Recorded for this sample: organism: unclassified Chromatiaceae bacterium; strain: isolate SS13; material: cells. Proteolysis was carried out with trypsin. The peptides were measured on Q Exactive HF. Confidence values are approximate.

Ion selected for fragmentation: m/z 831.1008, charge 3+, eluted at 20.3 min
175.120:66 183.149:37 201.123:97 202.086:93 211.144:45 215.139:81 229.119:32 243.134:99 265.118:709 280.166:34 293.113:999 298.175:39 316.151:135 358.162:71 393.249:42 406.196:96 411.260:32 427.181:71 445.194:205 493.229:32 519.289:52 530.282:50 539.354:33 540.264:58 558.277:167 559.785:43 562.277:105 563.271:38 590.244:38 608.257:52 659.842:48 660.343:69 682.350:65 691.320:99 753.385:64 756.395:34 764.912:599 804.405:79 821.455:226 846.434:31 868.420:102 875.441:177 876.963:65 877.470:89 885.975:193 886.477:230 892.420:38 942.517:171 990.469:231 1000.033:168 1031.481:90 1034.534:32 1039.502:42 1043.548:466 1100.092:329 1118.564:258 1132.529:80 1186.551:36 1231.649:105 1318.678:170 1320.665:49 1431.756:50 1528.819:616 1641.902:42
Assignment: YEISDIELPLSIKDALEQQMR
Confidence: 99%
Modifications: none
Formula: C109H179N27O37S
Calculated mass: 2490.2676 Da
Matched intensity: 87%
Cleavages seen: 17 of 20
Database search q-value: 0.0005
Measured neutral mass: 2490.281 Da
Stretches of unproven order: Y1-E2, Q18-M20
Peak labels:
293.113 → b2
265.118 → a2
1528.819 → y13
764.912 → y13^2
1043.548 → y18^2
1100.092 → y19^2
1118.564 → y9
990.469 → y8
886.477 → y15^2 iso1
821.455 → y14^2
445.194 → int. EISD
885.975 → y15^2
875.441 → y7
942.517 → y16^2
1318.678 → y11
1000.033 → y17^2
316.151 → int. ISD
562.277 → y4
1231.649 → y10
691.320 → y5
243.134 → int. EI
201.123 → int. IS
406.196 → b3
877.470 → y15-17^2
215.139 → int. EI-28
804.405 → y6
358.162 → int. DIE
660.343 → y11^2 iso1
175.120 → y1
876.963 → y15-18^2
608.257 → b5
1431.756 → y12
659.842 → y11^2
211.144 → int. LP
559.785 → y9^2
1641.902 → y14
298.175 → int. PLS
590.244 → b5-18
183.149 → int. LP-28
756.395 → y13-17^2
280.166 → int. PLS-18
539.354 → int. PLSIK
493.229 → b4
411.260 → int. LPLS
229.119 → int. DI
1034.534 → y18-18^2